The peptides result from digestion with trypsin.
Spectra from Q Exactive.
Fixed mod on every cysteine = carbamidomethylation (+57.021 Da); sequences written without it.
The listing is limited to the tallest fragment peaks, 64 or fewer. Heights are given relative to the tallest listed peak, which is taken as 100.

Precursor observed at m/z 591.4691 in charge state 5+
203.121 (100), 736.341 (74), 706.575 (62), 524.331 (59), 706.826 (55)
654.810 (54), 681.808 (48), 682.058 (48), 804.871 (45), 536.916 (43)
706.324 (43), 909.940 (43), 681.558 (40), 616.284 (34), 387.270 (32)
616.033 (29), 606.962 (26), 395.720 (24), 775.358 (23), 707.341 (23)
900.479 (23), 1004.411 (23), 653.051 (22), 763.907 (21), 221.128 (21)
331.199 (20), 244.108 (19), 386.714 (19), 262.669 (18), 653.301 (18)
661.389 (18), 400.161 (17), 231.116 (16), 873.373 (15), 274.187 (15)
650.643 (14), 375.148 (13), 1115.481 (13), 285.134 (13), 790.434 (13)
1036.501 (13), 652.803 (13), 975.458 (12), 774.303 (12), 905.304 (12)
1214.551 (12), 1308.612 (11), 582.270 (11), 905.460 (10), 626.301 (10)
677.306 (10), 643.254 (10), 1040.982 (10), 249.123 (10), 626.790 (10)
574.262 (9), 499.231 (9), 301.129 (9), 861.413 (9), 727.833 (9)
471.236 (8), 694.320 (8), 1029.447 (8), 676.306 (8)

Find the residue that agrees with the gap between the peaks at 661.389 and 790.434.
Gap: 129.045 | Match: glutamate (E) | Residue mass: 129.043

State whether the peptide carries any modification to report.
No modification to report.

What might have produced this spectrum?
MVDFHGWMMPLHYGSQMDEHHIVR
Confidence in the match: very high
Runners-up: none close

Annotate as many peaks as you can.
203.12 [a2] | 231.12 [b2] | 244.11 [internal GW] | 262.67 [y4 2+] | 274.19 [y2] | 285.13 [internal FH] | 301.13 [internal HY] | 331.20 [y5 2+] | 375.15 [internal GWM] | 386.71 [y6-H2O 2+] | 387.27 [y3] | 395.72 [y6 2+] | 400.16 [internal DFH] | 471.24 [internal LHYG] | 499.23 [internal VDFH] | 524.33 [y4] | 536.92 [y13 3+] | 606.96 [y15 3+] | 626.30 [y10 2+] | 650.64 [y16 3+] | 654.81 [y11 2+] | 661.39 [y5] | 694.32 [y17 3+] | 727.83 [y12-NH3 2+] | 736.34 [y12 2+] | 775.36 [y19 3+] | 790.43 [y6] | 804.87 [y13 2+] | 861.41 [y14 2+] | 873.37 [b7] | 905.46 [y7] | 909.94 [y15 2+] | 975.46 [y16 2+] | 1004.41 [b8] | 1036.50 [y8] | 1040.98 [y17 2+] | 1308.61 [y11]

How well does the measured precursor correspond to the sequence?
The calculated m/z equals 591.4689; accordingly, the error equals +0.4 ppm.

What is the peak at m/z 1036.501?
The m/z 1036.501 peak is y8, meaning the last 8 residues (MDEHHIVR), charge 1+.

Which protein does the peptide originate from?
Aminomethyltransferase (gcvT, Q7N197), residues 18 to 41.

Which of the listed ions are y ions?
y2, y3, y4, y5, y6, y7, y8, y10, y11, y12, y13, y14, y15, y16, y17 and y19.